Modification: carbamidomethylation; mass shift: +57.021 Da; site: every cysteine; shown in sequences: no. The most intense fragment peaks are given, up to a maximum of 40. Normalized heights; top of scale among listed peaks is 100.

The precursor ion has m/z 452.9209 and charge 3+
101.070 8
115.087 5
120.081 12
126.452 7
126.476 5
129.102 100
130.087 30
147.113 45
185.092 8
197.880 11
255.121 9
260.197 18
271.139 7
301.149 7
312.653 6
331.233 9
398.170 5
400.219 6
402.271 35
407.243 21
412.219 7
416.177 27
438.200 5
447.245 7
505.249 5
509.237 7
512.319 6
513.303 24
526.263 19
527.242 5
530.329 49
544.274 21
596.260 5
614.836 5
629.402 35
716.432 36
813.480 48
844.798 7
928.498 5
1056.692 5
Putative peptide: KGDKDPSVQAALK [0.99]
Mods: none; Error: -0.0 ppm; Explained intensity: 86%; Cleavages seen: 11 of 12; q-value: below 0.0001; Neutral mass: 1355.741 Da; Order not fixed by the main ion series: G2-D3
Fragment matches: 101.070 immonium Q | 129.102 y1-H2O | 130.087 y1-NH3 | 147.113 y1 | 185.092 internal-PS | 260.197 y2 | 271.139 internal-QAA | 301.149 b3 | 312.653 b6-NH3²⁺ | 331.233 y3 | 402.271 y4 | 407.243 y8²⁺ | 412.219 b4-NH3 | 416.177 internal-GDKD | 447.245 precursor-NH3³⁺ | 505.249 b10-NH3²⁺ | 513.303 y5-NH3 | 526.263 b5-H2O | 527.242 b5-NH3 | 530.329 y5 | 544.274 b5 | 614.836 y12²⁺ | 629.402 y6 | 716.432 y7 | 813.480 y8 | 928.498 y9

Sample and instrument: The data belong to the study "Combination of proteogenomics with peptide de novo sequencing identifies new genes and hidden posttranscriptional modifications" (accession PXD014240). The sample under study is from Sordaria macrospora. Recorded for this sample: strain: R19027 (wild type); genotype: wild type; genome: PRJNA391581; material: mycelium; time: 7 days; medium: BMM liquid medium; method: trypsin digestion, pH 8. Digestion enzyme: trypsin.